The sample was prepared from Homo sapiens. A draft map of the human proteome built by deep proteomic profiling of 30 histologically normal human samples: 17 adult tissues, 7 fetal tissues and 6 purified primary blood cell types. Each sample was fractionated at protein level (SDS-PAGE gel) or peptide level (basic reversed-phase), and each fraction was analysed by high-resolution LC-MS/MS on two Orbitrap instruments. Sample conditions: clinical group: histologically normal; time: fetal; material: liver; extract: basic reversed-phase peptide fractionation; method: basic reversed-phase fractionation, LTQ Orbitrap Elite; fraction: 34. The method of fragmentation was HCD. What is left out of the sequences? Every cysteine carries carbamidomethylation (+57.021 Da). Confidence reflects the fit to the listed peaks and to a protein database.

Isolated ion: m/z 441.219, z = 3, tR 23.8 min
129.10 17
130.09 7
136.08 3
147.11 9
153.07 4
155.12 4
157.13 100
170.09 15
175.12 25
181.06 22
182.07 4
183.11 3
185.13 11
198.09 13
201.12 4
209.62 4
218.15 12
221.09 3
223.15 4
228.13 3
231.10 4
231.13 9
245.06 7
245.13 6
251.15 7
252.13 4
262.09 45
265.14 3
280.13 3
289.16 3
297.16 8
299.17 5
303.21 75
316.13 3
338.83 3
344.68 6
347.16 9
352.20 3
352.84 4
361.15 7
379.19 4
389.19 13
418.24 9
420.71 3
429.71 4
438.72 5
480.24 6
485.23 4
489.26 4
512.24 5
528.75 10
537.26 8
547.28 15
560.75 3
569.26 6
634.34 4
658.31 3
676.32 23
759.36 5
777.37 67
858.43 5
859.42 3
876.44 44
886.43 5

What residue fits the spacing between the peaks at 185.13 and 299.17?
Subtraction gives 114.04, which matches the residue mass of asparagine (N) (114.04).

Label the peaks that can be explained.
157.13,a2
175.12,y1
183.11,internal VT-H2O
185.13,b2
201.12,internal VT
209.62,y3 2+
228.13,internal IN
231.10,internal TE
262.09,internal NM(ox)
265.14,y4-H2O 2+
299.17,b3
303.21,y2
361.15,internal NM(ox)V
389.19,y6 2+
418.24,y3
429.71,y7-H2O 2+
438.72,y7 2+
480.24,y8-CH4SO 2+
512.24,y8 2+
537.26,y9-CH4SO 2+
547.28,y4
560.75,y9-NH3 2+
569.26,y9 2+
658.31,y5-H2O
676.32,y5
759.36,y6-H2O
777.37,y6
858.43,y7-H2O
859.42,y7-NH3
876.44,y7

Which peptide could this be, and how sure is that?
1. AINM(ox)VTEEDKR - 0.99

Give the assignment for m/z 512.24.
The annotation at m/z 512.24 is y8 2+, which stands for the last 8 residues (MVTEEDKR), charge 2+.

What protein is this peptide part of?
Eukaryotic initiation factor 4A-I (EIF4A1, P60842), residues 372 to 382.

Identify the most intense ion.
You are looking at a2 at m/z 157.13, which corresponds to the first 2 residues (AI), charge 1+, minus CO.